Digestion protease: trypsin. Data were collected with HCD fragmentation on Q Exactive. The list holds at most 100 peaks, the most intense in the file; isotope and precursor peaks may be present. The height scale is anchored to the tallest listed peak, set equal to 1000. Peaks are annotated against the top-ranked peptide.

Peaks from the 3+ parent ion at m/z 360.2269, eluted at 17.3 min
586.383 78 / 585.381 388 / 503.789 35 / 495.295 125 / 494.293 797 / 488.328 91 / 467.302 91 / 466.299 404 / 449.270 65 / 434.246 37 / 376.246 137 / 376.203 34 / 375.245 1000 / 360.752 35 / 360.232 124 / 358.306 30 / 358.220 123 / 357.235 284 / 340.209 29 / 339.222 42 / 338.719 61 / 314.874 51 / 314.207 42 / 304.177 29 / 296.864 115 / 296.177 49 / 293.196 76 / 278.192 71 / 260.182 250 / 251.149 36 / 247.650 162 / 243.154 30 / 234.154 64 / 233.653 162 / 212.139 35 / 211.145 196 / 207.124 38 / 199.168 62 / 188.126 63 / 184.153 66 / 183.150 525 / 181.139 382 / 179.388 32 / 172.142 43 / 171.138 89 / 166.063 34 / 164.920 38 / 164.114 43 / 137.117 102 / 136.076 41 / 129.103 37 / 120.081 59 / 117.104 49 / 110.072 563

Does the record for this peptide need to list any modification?
Yes, it has a heavy SILAC label on R1 and a heavy SILAC label on R9.

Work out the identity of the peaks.
* 181.139 = y1
* 278.192 = y2
* 375.245 = y3
* 188.126 = y3 2+
* 488.328 = y4
* 585.381 = y5
* 293.196 = y5 2+
* 260.182 = b2
* 357.235 = b3
* 494.293 = b4
* 247.650 = b4 2+
* 296.177 = b5 2+
* 164.114 = y1-NH3
* 358.220 = y3-NH3
* 243.154 = b2-NH3
* 340.209 = b3-NH3
* 466.299 = a4
* 183.150 = internal PL-CO
* 211.145 = internal PL
* 110.072 = immonium H
* 184.153 = internal PL-CO isotope
* 376.246 = y3 isotope
* 467.302 = a4 isotope
* 495.295 = b4 isotope
* 586.383 = y5 isotope

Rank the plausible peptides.
R[+6.0201]PPHPLPPR[+6.0201] (confidence 0.99)

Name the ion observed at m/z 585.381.
The m/z 585.381 peak is y5, meaning the last 5 residues (PLPPR), charge 1+.